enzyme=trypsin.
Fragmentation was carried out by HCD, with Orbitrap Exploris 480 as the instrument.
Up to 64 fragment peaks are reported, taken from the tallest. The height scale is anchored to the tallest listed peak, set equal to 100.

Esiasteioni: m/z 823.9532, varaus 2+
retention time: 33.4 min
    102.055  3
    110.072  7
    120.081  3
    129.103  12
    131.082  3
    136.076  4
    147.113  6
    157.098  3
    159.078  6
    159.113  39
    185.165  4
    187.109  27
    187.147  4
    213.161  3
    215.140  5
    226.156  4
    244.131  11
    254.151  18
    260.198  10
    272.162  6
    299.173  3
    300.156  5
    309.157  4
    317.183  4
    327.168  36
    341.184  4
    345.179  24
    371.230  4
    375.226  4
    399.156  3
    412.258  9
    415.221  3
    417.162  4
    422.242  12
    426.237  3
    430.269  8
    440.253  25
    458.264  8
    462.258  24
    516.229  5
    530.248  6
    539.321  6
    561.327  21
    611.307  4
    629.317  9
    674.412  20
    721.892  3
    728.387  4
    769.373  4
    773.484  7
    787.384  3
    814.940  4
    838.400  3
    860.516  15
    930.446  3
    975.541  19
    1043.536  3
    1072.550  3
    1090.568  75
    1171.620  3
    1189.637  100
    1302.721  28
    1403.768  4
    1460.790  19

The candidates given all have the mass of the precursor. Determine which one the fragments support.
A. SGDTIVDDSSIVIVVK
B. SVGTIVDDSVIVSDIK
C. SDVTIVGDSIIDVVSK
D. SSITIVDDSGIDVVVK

B

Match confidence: confident, 99%
Peak labels: 129.10 is y1-H2O | 131.08 is int. GT-CO | 147.11 is y1 | 157.10 is int. VG | 159.08 is int. GT | 159.11 is a2 | 185.17 is int. IV-CO | 187.11 is b2 | 187.15 is int. TI-CO | 213.16 is int. IV | 215.14 is int. TI | 244.13 is b3 | 254.15 is int. GTI-H2O | 260.20 is y2 | 272.16 is int. GTI | 317.18 is a4 | 327.17 is b4-H2O | 345.18 is b4 | 371.23 is int. VGTI | 375.23 is y3 | 415.22 is int. DSVI | 417.16 is int. VDDS | 430.27 is a5 | 440.25 is b5-H2O | 458.26 is b5 | 462.26 is y4 | 539.32 is b6-H2O | 561.33 is y5 | 674.41 is y6 | 721.89 is y14-H2O++ | 769.37 is b8-H2O | 773.48 is y7 | 787.38 is b8 | 814.94 is precursor-H2O++ | 860.52 is y8 | 975.54 is y9 | 1072.55 is y10-H2O | 1090.57 is y10 | 1171.62 is y11-H2O | 1189.64 is y11 | 1302.72 is y12 | 1403.77 is y13 | 1460.79 is y14